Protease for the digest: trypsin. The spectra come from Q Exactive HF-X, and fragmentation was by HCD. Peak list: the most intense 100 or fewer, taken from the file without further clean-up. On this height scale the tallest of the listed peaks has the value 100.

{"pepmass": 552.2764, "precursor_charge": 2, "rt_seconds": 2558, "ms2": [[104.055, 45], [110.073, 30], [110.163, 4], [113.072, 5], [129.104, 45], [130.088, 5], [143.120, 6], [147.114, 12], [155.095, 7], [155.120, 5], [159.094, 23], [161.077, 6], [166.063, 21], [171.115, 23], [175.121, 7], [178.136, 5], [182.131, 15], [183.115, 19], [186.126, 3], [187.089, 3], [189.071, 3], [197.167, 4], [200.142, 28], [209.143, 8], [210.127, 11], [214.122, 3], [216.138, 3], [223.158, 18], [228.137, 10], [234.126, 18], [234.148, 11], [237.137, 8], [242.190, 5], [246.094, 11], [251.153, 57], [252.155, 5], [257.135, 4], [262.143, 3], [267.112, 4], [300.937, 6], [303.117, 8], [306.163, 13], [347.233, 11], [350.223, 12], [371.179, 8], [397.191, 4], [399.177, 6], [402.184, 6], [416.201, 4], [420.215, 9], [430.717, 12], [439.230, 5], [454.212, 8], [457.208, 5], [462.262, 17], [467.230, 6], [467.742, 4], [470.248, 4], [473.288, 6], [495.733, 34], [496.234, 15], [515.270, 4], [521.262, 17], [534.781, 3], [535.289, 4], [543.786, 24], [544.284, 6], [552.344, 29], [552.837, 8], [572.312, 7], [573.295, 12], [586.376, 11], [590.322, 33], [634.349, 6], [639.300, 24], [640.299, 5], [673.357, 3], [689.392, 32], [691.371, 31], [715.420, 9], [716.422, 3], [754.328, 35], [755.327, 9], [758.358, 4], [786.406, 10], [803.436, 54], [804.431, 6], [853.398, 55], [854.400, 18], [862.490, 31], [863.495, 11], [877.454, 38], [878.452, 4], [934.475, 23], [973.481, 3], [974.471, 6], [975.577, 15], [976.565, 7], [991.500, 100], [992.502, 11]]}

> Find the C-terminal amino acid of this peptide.
Arginine, R.

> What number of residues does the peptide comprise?
9 residues in total.

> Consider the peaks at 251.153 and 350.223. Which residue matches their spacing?
Observed difference: 99.070. Matching residue: valine (V). Residue mass: 99.068.

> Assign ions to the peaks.
175.12 y(1) +R; 306.16 y(2) +M; 639.30 y(5) +GFE; 754.33 y(6) +D; 853.40 y(7) +V; 495.73 y(8)^2 +H; 251.15 b(2) +LH; 350.22 b(3) +V; 223.16 a(2); 104.06 M immonium; 110.07 H immonium; 252.16 b(2) M+1; 496.23 y(8)^2 M+1; 640.30 y(5) M+1; 755.33 y(6) M+1; 854.40 y(7) M+1

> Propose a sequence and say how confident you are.
LHVDGFEMR (99%)
Further peaks fit a co-eluting peptide: IGMNVQDLSK/2 at m/z 552.80, with 147.11 y(1); 171.12 b(2); 234.15 y(2); 347.23 y(3); 416.20 b(4); 462.26 y(4); 515.27 b(5); 590.32 y(5); 689.39 y(6); 758.36 b(7); 803.44 y(7); 934.48 y(8); 991.50 y(9)